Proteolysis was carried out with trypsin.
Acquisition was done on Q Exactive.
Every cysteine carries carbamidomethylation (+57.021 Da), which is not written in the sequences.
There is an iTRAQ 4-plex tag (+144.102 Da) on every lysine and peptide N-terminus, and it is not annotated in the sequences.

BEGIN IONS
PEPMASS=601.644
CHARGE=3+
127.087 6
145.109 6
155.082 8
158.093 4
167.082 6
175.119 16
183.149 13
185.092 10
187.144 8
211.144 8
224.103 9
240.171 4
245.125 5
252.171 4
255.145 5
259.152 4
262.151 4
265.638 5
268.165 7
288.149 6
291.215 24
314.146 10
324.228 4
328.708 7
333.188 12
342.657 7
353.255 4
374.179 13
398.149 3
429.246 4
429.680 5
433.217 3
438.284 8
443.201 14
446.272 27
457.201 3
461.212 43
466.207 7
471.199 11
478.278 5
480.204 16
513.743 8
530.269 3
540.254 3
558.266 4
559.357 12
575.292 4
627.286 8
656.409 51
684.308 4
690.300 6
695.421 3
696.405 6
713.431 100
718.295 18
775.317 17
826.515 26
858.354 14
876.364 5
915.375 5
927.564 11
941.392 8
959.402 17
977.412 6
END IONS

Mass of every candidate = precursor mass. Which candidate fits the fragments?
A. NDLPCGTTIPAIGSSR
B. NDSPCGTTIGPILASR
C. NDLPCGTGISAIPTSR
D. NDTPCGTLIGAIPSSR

The answer is B, NDSPCGTTIGPILASR. How many b and y ions match? 4 for A, 18 for B, 4 for C and 4 for D.

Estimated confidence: secure, 99%
Annotation: int GP-CO at 127.087, whole tag at 145.109, int GP at 155.082, y1-NH3 at 158.093, int SP-H2O at 167.082, y1 at 175.119, int PI-CO at 183.149, int SP at 185.092, int PI at 211.144, y2-NH3 at 245.125, b1 at 259.152, y2 at 262.151, int IGP at 268.165, int PIL at 324.228, y6++ at 328.708, y3 at 333.188, b2 at 374.179, y4-NH3 at 429.246, a3 at 433.217, b3-H2O at 443.201, y4 at 446.272, b3 at 461.212, a4 at 530.269, b4-H2O at 540.254, b4 at 558.266, y5 at 559.357, y6 at 656.409, a5 at 690.300, y7-H2O at 695.421, y7-NH3 at 696.405, y7 at 713.431, b5 at 718.295, b6 at 775.317, y8 at 826.515, b7-H2O at 858.354, b7 at 876.364, y9 at 927.564, b8-H2O at 959.402, b8 at 977.412